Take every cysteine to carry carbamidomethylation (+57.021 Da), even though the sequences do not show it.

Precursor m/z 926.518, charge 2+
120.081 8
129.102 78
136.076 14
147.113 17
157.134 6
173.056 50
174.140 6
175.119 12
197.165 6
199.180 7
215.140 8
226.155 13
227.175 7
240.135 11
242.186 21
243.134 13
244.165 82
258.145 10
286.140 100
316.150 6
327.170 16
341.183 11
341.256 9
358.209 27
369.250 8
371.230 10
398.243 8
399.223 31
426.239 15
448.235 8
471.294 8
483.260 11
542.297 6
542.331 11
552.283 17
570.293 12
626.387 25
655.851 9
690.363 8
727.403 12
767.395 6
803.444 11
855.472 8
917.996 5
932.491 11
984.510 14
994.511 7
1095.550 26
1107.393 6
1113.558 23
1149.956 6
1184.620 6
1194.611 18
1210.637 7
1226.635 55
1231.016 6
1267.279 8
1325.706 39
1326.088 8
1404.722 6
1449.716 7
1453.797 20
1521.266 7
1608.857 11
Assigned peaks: 147.113 y1 +K, 244.165 y2 +P, 358.209 y3 +N, 471.294 y4 +I, 542.331 y5 +A, 855.472 y8 +ANQ, 984.510 y9 +E, 1113.558 y10 +E, 1226.635 y11 +L, 1325.706 y12 +V, 1453.797 y13 +K, 727.403 y13²⁺, 173.056 b1 +(carb)-E, 286.140 b2 +L, 399.223 b3 +I, 626.387 b5 +KV, 655.851 b11²⁺, 1608.857 b14 +AIN, 129.102 y1-H2O, 226.155 y2-H2O, 341.183 y3-NH3, 1095.550 y10-H2O, 258.145 a2, 371.230 a3, 917.996 precursor-NH3²⁺, 199.180 int(LI-CO), 215.140 int(LE-CO), 227.175 int(LI), 242.186 int(IK), 243.134 int(LE), 341.256 int(IKV)
Potential peptides: {"(carb)-ELIKVLEEANQAINPK": 0.99}
Chemical formula: C81H138N22O27 | Theoretical neutral mass: 1851.0102 Da | Share of listed intensity explained: 72% | Taxon: Homo sapiens | Measured neutral mass: 1851.021 Da

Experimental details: Source species: Homo sapiens. Conditions of this sample: clinical group: histologically normal; time: adult; material: natural killer cells; extract: basic reversed-phase peptide fractionation; method: basic reversed-phase fractionation, LTQ Orbitrap Elite; fraction: 26. The proteins were cleaved with trypsin. Fragmentation type: HCD.